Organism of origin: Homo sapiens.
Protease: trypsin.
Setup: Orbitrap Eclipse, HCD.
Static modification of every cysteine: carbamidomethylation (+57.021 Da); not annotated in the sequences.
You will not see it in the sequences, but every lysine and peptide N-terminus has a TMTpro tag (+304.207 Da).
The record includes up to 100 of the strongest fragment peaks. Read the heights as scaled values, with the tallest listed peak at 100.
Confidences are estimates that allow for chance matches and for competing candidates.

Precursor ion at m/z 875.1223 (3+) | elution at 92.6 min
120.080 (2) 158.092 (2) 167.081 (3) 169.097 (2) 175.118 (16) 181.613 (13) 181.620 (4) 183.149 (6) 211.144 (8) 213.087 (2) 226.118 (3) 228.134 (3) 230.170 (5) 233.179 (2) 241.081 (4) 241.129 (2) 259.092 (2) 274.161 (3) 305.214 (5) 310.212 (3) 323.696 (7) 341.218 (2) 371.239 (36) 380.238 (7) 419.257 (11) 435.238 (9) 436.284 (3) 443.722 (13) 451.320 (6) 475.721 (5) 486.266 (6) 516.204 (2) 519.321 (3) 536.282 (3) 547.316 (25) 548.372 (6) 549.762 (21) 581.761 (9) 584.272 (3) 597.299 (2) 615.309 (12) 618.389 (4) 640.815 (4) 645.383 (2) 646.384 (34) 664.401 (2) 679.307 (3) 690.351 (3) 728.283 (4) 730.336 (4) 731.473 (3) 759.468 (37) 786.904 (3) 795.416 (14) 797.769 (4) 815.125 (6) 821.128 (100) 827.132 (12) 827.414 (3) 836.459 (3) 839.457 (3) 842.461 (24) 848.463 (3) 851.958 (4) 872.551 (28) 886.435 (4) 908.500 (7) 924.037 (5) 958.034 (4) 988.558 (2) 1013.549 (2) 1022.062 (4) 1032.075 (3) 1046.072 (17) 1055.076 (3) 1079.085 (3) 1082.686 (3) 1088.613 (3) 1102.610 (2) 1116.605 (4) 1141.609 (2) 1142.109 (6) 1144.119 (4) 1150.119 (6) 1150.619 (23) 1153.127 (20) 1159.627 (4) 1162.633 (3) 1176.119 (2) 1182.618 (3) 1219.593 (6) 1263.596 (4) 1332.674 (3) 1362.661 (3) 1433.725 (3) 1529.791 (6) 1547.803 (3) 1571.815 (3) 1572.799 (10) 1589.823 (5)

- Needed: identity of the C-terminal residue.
  R (arginine).

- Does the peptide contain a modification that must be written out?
  Yes. Mods: phosphorylation on S10 and oxidation on M18.

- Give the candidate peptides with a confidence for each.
  NQVIIPLVLS[Phospho]PDRDEDLM[Oxidation]R
Confidence in the match: very strong, 99%

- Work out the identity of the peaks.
  y1+ 175.118, y3+ 435.238, y5+ 679.307, y7++ 475.721, y9++ 581.761, b1+ 419.257, b2+ 547.316, b3+ 646.384, b4+ 759.468, b5+ 872.551, b7+ 1082.686, y1-NH3+ 158.092, y3-CH4SO+ 371.239, y4-CH4SO+ 486.266, y5-CH4SO+ 615.309, y6-CH4SO+ 730.336, y7-CH4SO+ 886.435, y7-CH4SO++ 443.722, y9-CH4SO++ 549.762, y14-H3PO4++ 827.414, b14-H3PO4++ 924.037, b15-H3PO4++ 988.558, b16-H3PO4++ 1046.072, b17-H3PO4++ 1102.610, a2+ 519.321, a3+ 618.389, a4+ 731.473, parent-H3PO4+++ 842.461, internal-PLV 310.212, internal-QVI 341.218, internal-DRDE 516.204, internal-PDRDED 728.283, cleaved tag 305.214

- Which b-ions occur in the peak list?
  b1, b2, b3, b4, b5 and b7.

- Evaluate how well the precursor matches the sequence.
  From the calculated m/z, 875.1210, an error of +1.4 ppm follows.